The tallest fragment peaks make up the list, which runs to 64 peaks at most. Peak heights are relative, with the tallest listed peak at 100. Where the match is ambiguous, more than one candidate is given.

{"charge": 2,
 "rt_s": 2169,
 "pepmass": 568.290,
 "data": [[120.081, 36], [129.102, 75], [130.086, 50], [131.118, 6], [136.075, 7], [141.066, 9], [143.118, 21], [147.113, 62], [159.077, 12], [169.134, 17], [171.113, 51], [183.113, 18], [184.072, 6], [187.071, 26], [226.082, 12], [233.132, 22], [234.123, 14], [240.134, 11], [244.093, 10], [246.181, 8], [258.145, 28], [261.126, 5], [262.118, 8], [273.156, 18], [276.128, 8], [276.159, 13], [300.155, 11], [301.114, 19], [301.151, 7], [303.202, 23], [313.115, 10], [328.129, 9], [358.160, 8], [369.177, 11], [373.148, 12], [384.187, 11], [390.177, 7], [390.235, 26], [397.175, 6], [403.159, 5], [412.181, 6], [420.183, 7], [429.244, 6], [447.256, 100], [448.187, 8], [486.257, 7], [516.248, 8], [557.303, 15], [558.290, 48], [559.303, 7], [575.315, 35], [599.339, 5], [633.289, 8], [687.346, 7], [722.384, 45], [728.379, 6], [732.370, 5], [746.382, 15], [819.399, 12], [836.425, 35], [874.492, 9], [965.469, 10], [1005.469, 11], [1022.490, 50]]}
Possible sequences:
- LGENFQGSGVK | 99%
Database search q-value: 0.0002
Organism: Treponema denticola
Order not shown by the fragments: none
Ions assigned: 447.256: y5, 129.102: y1-18, 147.113: y1, 171.113: b2, 1022.490: y10, 130.086: y1-17, 558.290: y6-17, 722.384: y7, 120.081: Imm-F, 836.425: y8, 575.315: y6, 187.071: int. GE, 390.235: y4, 303.202: y3, 143.118: a2, 301.114: int. GEN, 557.303: y6-18, 234.123: int. NF-28, 159.077: int. GE-28, 819.399: y8-17, 226.082: int. EN-18, 300.155: b3, 1005.469: y10-17, 965.469: y9, 244.093: int. EN, 246.181: y2, 262.118: int. NF, 301.151: int. GSGV, 390.177: int. NFQ, 397.175: b4-17, 429.244: y5-18

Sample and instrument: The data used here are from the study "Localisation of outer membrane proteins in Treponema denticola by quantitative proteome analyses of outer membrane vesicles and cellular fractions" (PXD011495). The sample derives from Treponema denticola ATCC 35405. Sample details: strain: ATCC 35405. Digestion protease: trypsin. The mass spectrometer was Q Exactive.